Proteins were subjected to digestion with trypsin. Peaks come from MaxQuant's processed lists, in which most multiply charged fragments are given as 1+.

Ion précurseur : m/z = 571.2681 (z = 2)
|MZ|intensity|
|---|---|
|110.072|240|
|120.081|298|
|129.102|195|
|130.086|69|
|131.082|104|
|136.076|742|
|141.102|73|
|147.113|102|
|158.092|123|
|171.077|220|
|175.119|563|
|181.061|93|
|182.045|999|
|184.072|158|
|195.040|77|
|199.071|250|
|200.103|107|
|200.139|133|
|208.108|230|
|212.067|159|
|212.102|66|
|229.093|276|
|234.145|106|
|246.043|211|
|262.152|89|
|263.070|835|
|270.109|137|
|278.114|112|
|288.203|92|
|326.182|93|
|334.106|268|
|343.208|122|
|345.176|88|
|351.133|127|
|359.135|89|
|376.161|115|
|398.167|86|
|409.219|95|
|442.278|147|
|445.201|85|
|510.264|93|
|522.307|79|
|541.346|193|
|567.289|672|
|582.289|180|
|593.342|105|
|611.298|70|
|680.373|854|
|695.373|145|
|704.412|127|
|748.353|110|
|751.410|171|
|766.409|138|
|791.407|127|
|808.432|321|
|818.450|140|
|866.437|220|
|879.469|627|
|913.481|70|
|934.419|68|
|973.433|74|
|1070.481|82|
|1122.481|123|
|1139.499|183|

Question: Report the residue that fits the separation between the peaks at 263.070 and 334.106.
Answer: Here the gap is 71.036, a match for alanine (A) with its residue mass of 71.037.

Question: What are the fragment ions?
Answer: y1+ (175.119); y3+ (409.219); y4+ (510.264); y5+ (567.289); y6+ (680.373); y7+ (808.432); y8+ (879.469); b2+ (263.070); b3+ (334.106); y1-NH3+ (158.092); y7-NH3+ (791.407); b2-CH4SO+ (199.071); b3-CH4SO+ (270.109); b4-CH4SO+ (398.167); Imm-F (120.081)

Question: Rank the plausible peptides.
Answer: DM[+15.9949]AQLGTSFR [0.99]

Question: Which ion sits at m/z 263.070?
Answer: The ion b2+ accounts for m/z 263.070: the first 2 residues (DM), charge 1+.

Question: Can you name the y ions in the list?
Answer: y1, y3, y4, y5, y6, y7 and y8.